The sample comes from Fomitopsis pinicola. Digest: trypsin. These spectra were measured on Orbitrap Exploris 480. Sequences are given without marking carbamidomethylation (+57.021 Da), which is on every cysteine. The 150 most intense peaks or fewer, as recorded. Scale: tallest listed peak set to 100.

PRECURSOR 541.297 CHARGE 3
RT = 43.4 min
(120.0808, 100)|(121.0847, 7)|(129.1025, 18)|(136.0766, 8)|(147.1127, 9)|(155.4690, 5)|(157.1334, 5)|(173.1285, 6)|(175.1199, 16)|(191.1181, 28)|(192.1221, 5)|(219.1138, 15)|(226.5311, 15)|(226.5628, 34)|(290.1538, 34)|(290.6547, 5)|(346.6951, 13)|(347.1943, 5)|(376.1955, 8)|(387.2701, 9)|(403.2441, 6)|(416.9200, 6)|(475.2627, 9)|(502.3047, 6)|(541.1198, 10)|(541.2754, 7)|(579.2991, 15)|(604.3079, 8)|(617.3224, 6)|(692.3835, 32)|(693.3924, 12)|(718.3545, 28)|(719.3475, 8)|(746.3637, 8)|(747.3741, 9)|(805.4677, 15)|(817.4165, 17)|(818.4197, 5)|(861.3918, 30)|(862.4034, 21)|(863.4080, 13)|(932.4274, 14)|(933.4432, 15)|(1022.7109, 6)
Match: HRGIDIIVNEVSNR
Est. probability: 0.99
Alternatives: none
Modified residues: none | Molecular formula: C68H116N24O22 | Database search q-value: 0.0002 | Precursor neutral mass: 1620.869 Da | Order not shown by the fragments: H1-D5, S12-N13
Marked peaks: y1 = 175.1199, y3 = 376.1955, y4 = 475.2627, y5 = 604.3079, y6 = 718.3545, y7 = 817.4165, b5 = 579.2991, b5(2+) = 290.1538, b6 = 692.3835, b6(2+) = 346.6951, b7 = 805.4677, b7(2+) = 403.2441, b5(2+)+i = 290.6547, b6(2+)+i = 347.1943, b6+i = 693.3924, y7+i = 818.4197
Likely co-fragmented peptide: FADEDDVLR (2+, m/z 540.25): b2 = 219.1138, y3 = 387.2701, y5 = 617.3224, y6 = 746.3637, y7 = 861.3918, y8 = 932.4274